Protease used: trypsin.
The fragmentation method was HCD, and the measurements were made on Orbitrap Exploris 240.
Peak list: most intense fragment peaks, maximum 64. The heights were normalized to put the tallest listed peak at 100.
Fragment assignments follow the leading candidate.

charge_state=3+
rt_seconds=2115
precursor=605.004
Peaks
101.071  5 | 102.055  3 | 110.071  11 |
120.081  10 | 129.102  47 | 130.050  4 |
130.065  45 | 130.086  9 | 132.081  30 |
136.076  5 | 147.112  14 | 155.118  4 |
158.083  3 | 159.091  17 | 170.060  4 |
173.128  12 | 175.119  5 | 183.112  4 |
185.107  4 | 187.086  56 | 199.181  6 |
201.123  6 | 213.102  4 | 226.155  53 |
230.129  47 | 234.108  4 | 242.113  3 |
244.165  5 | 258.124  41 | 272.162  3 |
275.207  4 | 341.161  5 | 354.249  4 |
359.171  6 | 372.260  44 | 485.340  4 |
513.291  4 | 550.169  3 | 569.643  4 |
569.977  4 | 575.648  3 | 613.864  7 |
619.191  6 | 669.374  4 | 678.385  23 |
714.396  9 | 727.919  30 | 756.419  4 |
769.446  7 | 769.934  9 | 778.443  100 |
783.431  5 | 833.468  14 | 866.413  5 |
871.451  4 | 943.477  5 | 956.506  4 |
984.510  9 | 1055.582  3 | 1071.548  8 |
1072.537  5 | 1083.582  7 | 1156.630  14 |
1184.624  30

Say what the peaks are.
m/z 101.071: immonium Q
m/z 102.055: immonium E
m/z 129.102: y1-H2O
m/z 130.086: y1-NH3
m/z 147.112: y1
m/z 159.091: immonium W
m/z 173.128: TV-CO internal
m/z 183.112: TV-H2O internal
m/z 201.123: TV internal
m/z 226.155: PK internal
m/z 230.129: a2
m/z 258.124: b2
m/z 275.207: y2
m/z 341.161: b3-H2O
m/z 354.249: y3-H2O
m/z 359.171: b3
m/z 372.260: y3
m/z 485.340: y4
m/z 613.864: y10^2
m/z 669.374: y11-H2O^2
m/z 678.385: y11^2
m/z 727.919: y12^2
m/z 769.934: y13-NH3^2
m/z 778.443: y13^2
m/z 1071.548: b9

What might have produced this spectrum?
AWTVEQLRSEQLPKK (firm)